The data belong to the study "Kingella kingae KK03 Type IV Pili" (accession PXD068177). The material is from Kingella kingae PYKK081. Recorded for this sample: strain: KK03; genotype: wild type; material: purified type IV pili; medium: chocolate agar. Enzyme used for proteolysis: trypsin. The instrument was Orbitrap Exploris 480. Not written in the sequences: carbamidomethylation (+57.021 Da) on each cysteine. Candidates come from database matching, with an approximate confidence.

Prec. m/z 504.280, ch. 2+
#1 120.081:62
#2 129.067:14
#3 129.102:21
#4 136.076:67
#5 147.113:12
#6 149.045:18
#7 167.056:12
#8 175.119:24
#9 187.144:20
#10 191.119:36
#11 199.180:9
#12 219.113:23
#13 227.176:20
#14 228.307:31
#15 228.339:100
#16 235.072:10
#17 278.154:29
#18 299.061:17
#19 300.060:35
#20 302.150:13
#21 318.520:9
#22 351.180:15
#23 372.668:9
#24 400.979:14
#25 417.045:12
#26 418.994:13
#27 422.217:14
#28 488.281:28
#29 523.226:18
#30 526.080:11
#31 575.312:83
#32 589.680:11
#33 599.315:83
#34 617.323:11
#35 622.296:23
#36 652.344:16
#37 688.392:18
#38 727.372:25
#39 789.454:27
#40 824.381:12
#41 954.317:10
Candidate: FATIGGQSVK (prob. 0.90)
Modifications: none; Share of listed intensity explained: 28%; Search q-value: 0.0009; Protein: Malate dehydrogenase (mdh, A0A2P9ENQ0); Species: Kingella kingae
What each peak is:
120.08,immonium F
129.10,y1-H2O
147.11,y1
191.12,a2
219.11,b2
302.15,b3-H2O
575.31,y6
688.39,y7
789.45,y8